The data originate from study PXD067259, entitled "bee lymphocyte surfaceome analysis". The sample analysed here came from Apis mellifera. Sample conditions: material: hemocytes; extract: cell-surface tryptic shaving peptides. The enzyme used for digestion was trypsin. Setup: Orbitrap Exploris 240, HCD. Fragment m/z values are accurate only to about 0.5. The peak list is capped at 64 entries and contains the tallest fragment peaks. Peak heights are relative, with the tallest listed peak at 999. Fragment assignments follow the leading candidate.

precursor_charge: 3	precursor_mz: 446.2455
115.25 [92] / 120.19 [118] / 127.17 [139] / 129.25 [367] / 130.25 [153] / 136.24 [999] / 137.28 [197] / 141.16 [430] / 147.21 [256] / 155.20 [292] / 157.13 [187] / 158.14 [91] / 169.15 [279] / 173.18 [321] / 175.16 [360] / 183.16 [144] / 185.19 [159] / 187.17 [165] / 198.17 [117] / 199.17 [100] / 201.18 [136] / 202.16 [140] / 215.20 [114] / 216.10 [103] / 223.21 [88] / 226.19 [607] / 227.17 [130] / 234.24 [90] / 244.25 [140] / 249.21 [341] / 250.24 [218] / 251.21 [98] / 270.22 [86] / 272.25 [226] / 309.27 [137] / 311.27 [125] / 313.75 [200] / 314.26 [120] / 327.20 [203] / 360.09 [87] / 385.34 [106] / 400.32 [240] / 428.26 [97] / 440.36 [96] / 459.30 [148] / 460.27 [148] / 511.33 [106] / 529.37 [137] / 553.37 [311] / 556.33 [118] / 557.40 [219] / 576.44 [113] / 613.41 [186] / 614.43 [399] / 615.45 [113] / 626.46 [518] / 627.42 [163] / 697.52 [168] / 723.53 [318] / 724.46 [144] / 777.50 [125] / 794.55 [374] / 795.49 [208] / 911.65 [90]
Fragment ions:
| m/z | ion |
|---|---|
| 157.13 | y1-18 |
| 173.18 | a2 |
| 175.16 | y1 |
| 183.16 | b2-18 |
| 201.18 | b2 |
| 270.22 | a3 |
| 272.25 | y2 |
| 400.32 | y3 |
| 440.36 | p-18^3 |
| 511.33 | y4-18 or y9-18^2 |
| 529.37 | y4 |
| 626.46 | y5 |
| 627.42 | y5 iso1 |
| 697.52 | y6 |
| 911.65 | y8 |
Putative peptide: EAPQTLAPEKPR
Reliability: 99%
Modified residues: none
Formula: C58H97N17O19
Monoisotopic mass: 1335.7147 Da
Matched intensity: 23%
Taxon: Apis mellifera
Precursor neutral mass: 1335.715 Da
Stretches of unproven order: E1-A2, P3-Q4, T5-L6